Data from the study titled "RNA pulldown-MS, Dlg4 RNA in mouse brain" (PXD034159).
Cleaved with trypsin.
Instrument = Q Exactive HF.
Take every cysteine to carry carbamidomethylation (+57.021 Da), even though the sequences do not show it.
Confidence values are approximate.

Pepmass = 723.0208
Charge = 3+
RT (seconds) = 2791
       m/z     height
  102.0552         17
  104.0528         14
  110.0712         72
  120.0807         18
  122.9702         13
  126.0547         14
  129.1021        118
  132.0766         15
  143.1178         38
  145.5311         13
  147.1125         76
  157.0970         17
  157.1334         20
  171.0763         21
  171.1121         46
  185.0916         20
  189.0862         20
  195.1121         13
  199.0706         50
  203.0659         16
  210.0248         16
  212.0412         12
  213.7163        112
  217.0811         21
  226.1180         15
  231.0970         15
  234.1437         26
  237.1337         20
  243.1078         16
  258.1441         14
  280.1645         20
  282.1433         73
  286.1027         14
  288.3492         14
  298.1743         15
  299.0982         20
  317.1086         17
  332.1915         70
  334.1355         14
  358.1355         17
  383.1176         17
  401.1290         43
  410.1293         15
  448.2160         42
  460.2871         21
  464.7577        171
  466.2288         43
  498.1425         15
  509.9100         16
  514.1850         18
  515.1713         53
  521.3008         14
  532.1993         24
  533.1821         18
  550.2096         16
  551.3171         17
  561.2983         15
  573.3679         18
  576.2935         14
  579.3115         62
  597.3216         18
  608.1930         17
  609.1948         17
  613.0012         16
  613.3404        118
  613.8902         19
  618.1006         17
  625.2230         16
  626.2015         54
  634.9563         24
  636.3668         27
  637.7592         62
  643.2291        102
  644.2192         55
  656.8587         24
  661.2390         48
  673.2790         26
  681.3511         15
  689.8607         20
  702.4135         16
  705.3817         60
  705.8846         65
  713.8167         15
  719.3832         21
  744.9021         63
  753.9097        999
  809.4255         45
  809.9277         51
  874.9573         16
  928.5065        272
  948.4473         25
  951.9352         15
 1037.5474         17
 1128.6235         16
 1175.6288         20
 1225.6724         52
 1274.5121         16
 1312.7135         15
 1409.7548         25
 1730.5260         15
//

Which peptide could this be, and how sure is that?
* ESSDNQPPSPSLPEELKGQK | near certain

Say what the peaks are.
y1 = 147.1125, y3 = 332.1915, y4 = 460.2871, y5 = 573.3679, y6 = 702.4135, y8 = 928.5065, y8 2+ = 464.7577, y9 2+ = 521.3008, y10 = 1128.6235, y11 = 1225.6724, y11 2+ = 613.3404, y12 = 1312.7135, y12 2+ = 656.8587, y13 = 1409.7548, y13 2+ = 705.3817, y14 2+ = 753.9097, y16 2+ = 874.9573, b2 = 217.0811, b5 = 533.1821, b6 = 661.2390, y1-H2O = 129.1021, y2-NH3 = 258.1441, y14-H2O 2+ = 744.9021, y15-NH3 2+ = 809.4255, b2-H2O = 199.0706, b3-H2O = 286.1027, b4-H2O = 401.1290, b5-H2O = 515.1713, b6-H2O = 643.2291, b6-NH3 = 644.2192, a1 = 102.0552, a2 = 189.0862, int PS-CO = 157.0970, int PS = 185.0916, int PP = 195.1121, int SD = 203.0659, int QP = 226.1180, int NQ = 243.1078, int PSL-H2O = 280.1645, int PPS = 282.1433, int PSL = 298.1743, int SDN-H2O = 299.0982, int SDN = 317.1086, int DNQ = 358.1355, int PPSPS = 466.2288, int PPSPSL = 579.3115, int PEELK = 597.3216, y13 2+ iso1 = 705.8846, y15-NH3 2+ iso1 = 809.9277

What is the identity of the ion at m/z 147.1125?
Ion y1 is the peak at m/z 147.1125: the last residue (K), charge 1+.

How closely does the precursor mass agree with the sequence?
theoretical_mz=723.0220; error=-1.6 ppm.

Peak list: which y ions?
y1, y3, y4, y5, y6, y8, y9, y10, y11, y12, y13, y14 and y16.